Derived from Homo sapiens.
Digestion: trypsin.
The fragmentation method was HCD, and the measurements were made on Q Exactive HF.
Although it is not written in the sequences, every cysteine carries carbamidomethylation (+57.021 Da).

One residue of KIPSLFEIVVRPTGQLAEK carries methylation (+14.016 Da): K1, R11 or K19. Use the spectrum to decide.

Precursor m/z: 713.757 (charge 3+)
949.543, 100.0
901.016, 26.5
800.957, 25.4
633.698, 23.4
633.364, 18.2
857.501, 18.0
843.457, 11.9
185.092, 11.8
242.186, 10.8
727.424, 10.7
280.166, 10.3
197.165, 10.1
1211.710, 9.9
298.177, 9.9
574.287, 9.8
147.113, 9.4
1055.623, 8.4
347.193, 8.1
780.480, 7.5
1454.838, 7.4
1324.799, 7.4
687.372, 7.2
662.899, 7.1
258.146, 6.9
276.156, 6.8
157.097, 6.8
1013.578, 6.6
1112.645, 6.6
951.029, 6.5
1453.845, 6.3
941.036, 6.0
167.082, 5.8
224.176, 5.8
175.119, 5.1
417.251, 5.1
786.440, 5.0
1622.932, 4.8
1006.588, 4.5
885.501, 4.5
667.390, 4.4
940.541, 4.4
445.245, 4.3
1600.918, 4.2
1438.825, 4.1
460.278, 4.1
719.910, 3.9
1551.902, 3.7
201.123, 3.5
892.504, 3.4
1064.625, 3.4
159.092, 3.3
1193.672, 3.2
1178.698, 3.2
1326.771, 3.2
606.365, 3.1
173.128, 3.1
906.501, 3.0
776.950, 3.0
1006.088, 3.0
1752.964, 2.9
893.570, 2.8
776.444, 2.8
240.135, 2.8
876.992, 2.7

The site is R11, that is, KIPSLFEIVVR(me)PTGQLAEK. Checked against y1 at 147.113, y3 at 347.193 and y8 at 843.457: R11 fits, no fit for K19. What is seen for y14^2+ at 800.957, y16^2+ at 901.016 and y17^2+ at 949.543 fits R11 and does not fit K1.

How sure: 90%
Marked peaks: 147.113: y1; 276.156: y2; 347.193: y3; 460.278: y4; 843.457: y8; 1013.578: y9; 1112.645: y10; 1211.710: y11; 606.365: y11^2+; 1324.799: y12; 662.899: y12^2+; 1453.845: y13; 727.424: y13^2+; 1600.918: y14; 800.957: y14^2+; 857.501: y15^2+; 901.016: y16^2+; 949.543: y17^2+; 633.364: y17^3+; 1006.088: y18^2+; 242.186: b2; 258.146: y2-18; 892.504: y16-17^2+; 940.541: y17-18^2+; 941.036: y17-17^2+; 224.176: b2-18; 157.097: PS-28 internal; 167.082: PS-18 internal; 173.128: SL-28 internal; 185.092: PS internal; 201.123: SL internal; 280.166: IPS-18 internal; 298.177: IPS internal; 445.245: PSLF internal; 574.287: PSLFE internal; 687.372: PSLFEI internal; 633.698: y17^3+ M+1; 1006.588: y18^2+ M+1; 1454.838: y13 M+1